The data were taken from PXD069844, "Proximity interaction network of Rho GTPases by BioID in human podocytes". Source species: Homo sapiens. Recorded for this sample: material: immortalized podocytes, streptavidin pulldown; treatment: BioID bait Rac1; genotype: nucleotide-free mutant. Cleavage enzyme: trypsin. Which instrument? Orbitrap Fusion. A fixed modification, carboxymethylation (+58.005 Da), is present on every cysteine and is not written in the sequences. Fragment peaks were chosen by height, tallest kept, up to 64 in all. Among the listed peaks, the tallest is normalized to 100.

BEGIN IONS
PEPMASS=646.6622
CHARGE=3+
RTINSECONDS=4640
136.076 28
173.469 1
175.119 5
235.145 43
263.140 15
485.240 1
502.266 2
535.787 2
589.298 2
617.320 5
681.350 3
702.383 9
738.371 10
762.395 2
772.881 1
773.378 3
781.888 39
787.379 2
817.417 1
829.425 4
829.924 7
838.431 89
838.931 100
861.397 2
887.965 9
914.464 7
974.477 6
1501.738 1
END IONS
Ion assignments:
- 136.076: Y immonium
- 175.119: y(1)
- 235.145: a(2)
- 263.140: b(2)
- 485.240: y(4)-NH3
- 502.266: y(4)
- 535.787: y(9)^2
- 589.298: y(5)
- 617.320: y(10)^2
- 681.350: y(11)^2
- 702.383: y(6)
- 738.371: y(12)^2
- 772.881: y(13)-H2O^2
- 773.378: y(13)-NH3^2
- 781.888: y(13)^2
- 817.417: y(7)
- 829.425: y(14)-H2O^2
- 829.924: y(14)-NH3^2
- 838.431: y(14)^2
- 838.931: y(14)^2 M+1
- 887.965: y(15)^2
- 914.464: y(8)
Proposed sequence: YVLSNQYRPDISPTER
Confidence: secure, 99%
Modified residues: none; Formula: C85H132N24O28; Mass error: +0.2 ppm; Matched intensity: 97%; Cleavages seen: 13 of 15; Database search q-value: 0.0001; Protein: Afadin (AFDN, P55196); Location: 644-659; Measured neutral mass: 1936.965 Da; Order taken from the database: P13-E15